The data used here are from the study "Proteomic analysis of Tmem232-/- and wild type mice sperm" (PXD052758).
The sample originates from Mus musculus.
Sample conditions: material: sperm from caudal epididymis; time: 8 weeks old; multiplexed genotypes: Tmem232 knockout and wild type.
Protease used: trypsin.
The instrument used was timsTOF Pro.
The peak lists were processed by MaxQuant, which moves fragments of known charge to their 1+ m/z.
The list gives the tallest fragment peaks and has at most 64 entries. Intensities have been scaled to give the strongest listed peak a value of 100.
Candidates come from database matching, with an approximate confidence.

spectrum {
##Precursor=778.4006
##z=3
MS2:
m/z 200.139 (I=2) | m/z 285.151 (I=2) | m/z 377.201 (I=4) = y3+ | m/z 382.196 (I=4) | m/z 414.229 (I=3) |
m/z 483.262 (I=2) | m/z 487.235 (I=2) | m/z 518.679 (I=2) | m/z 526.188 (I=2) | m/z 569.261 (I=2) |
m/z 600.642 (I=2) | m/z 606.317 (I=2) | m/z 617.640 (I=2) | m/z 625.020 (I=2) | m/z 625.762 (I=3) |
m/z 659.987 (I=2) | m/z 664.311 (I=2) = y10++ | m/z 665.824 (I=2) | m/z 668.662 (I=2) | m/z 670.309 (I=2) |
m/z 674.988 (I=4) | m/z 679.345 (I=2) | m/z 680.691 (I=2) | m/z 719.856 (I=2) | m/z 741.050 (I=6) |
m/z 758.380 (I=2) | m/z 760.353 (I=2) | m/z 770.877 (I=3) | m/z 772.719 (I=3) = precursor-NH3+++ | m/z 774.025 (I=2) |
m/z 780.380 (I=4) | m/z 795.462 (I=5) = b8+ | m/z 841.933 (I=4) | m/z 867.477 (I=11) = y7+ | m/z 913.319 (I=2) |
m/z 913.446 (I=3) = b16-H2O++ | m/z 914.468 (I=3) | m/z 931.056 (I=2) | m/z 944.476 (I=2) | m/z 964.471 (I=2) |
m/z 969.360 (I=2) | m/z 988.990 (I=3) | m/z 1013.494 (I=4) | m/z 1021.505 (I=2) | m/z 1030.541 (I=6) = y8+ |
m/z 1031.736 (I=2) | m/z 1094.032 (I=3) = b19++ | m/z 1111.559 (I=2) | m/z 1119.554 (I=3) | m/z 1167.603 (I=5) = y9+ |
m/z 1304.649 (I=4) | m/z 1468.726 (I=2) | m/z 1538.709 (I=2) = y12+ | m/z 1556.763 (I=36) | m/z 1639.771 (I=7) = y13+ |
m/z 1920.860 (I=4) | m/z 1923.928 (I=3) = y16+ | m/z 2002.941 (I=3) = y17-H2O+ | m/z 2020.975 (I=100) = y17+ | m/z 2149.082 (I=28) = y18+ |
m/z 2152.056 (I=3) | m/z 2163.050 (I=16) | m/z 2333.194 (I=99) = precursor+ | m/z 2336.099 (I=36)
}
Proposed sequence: LAKPGQVTPNC[Carbamidomethyl]HYLTYITEK - 99%
Mods: carbamidomethylation on C11
Molecular formula: C105H165N27O31S
Theoretical neutral mass: 2332.1886 Da
Mass error: -3.7 ppm
Explained intensity: 59%
Bonds covered: 11 of 19
Protein's organism: Mus musculus
Order not fixed by the main ion series: L1-A2, G5-V7, P9-N10, L14-I17, T18-E19